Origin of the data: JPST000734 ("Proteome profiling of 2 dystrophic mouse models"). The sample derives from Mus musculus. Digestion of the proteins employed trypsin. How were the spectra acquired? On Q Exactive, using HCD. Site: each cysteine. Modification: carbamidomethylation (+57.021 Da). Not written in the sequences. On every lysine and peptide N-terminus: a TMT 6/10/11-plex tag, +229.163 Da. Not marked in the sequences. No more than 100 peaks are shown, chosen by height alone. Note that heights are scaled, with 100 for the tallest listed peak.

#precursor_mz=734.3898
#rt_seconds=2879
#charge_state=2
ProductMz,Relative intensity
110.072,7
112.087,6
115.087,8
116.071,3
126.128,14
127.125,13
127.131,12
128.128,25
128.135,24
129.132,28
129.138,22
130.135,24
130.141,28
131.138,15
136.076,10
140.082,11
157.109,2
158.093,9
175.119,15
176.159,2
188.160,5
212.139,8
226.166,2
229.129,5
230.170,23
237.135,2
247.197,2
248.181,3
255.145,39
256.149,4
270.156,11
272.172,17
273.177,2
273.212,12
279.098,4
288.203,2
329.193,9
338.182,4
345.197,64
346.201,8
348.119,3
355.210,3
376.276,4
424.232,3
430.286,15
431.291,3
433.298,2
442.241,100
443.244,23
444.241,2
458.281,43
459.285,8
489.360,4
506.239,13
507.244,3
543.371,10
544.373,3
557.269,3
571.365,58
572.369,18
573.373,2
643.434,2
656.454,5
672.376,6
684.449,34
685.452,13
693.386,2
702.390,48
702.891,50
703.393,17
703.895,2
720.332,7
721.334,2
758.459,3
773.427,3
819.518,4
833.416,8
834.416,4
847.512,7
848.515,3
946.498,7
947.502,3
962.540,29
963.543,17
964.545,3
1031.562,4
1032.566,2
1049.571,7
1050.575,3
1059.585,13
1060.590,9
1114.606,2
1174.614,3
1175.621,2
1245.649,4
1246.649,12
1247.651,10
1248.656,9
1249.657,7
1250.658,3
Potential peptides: {"DLLIYDSM(ox)PR": 0.99}
Modifications: oxidation on M8; Calculated monoisotopic mass: 1466.7642 Da; Mass error: +0.6 ppm; Matched intensity: 85%; Bonds covered: 9 of 9; Protein match: Beta-1-syntrophin (Sntb1, Q99L88); Neutral mass: 1466.765 Da; Residues whose order the peaks leave open: none
Labelled peaks: 112.09 = imm(R-NH3); 126.13 = reporter; 127.13 = reporter; 127.13 = reporter; 128.13 = reporter; 128.14 = reporter; 129.13 = reporter; 129.14 = reporter; 130.14 = reporter; 130.14 = reporter; 131.14 = reporter; 136.08 = imm(Y); 157.11 = y1-H2O; 158.09 = y1-NH3; 175.12 = y1; 230.17 = cleaved tag; 255.15 = y2-NH3; 256.15 = y2-NH3 13C; 272.17 = y2; 273.18 = y2 13C; 279.10 = int(YD); 345.20 = b1; 346.20 = b1 13C; 355.21 = y3-CH4SO; 430.29 = a2; 431.29 = a2 13C; 442.24 = y4-CH4SO; 443.24 = y4-CH4SO 13C; 458.28 = b2; 459.29 = b2 13C; 506.24 = y4; 507.24 = y4 13C; 543.37 = a3; 544.37 = a3 13C; 557.27 = y5-CH4SO; 571.37 = b3; 572.37 = b3 13C; 573.37 = b3 13C2; 656.45 = a4; 684.45 = b4; 685.45 = b4 13C; 702.39 = precursor-CH4SO^2; 702.89 = precursor-CH4SO^2 13C; 703.39 = precursor-CH4SO^2 13C2; 703.90 = precursor-CH4SO^2 13C3; 720.33 = y6-CH4SO; 721.33 = y6-CH4SO 13C; 819.52 = a5; 833.42 = y7-CH4SO; 834.42 = y7-CH4SO 13C; 847.51 = b5; 848.52 = b5 13C; 946.50 = y8-CH4SO; 947.50 = y8-CH4SO 13C; 962.54 = b6; 963.54 = b6 13C; 964.55 = b6 13C2; 1031.56 = b7-H2O; 1032.57 = b7-H2O 13C; 1049.57 = b7; 1050.58 = b7 13C; 1059.59 = y9-CH4SO; 1060.59 = y9-CH4SO 13C